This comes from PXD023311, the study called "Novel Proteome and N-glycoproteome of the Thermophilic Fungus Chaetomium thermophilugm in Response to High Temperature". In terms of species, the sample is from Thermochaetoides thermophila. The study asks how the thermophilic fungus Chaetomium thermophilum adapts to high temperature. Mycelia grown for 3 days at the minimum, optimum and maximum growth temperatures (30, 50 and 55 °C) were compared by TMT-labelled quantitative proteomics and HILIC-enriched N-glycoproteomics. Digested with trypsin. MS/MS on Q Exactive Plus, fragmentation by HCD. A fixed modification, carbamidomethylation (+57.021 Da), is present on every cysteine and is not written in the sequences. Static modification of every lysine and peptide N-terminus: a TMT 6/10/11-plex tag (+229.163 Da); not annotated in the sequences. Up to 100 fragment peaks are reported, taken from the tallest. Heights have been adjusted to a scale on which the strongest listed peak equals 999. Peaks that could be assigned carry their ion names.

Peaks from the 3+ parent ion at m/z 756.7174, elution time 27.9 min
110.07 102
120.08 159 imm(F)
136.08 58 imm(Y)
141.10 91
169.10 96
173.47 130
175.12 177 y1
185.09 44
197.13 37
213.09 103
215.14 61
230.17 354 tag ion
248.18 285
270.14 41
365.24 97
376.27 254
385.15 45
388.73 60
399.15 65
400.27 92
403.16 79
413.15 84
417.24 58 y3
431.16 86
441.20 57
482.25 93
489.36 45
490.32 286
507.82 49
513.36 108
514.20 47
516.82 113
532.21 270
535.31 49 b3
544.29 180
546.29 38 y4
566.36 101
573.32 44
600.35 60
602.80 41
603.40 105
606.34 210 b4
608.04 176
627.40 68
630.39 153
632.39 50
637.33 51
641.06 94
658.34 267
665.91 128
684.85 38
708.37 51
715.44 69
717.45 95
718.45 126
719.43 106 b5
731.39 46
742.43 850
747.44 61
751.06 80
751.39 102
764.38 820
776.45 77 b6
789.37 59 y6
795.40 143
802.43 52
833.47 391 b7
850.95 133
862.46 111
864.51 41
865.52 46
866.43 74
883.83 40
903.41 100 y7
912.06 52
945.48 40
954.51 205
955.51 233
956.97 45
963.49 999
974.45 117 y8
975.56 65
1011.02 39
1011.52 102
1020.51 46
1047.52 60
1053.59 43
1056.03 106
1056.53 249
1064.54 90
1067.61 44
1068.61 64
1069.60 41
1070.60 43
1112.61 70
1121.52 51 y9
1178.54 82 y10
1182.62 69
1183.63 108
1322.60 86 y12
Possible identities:
  AAYALGGLGSGFANNEEELR - very likely, 90%
Elemental formula: C96[13C]4H155N26[15N]O33; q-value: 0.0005; Taxon: Chaetomium thermophilum; Precursor neutral mass: 2267.130 Da; Order not shown by the fragments: A1-Y3, G9-S10, N15-E16, E18-L19